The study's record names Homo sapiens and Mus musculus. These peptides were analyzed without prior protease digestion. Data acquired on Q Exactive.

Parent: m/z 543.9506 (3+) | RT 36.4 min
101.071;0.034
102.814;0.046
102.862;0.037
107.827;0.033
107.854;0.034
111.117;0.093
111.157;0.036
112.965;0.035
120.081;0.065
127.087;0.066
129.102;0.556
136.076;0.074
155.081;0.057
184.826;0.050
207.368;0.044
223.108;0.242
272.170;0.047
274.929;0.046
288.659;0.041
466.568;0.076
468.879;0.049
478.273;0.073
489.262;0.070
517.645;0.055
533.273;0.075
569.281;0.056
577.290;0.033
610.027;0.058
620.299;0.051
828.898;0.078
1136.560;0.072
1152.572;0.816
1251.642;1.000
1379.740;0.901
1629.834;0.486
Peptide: none found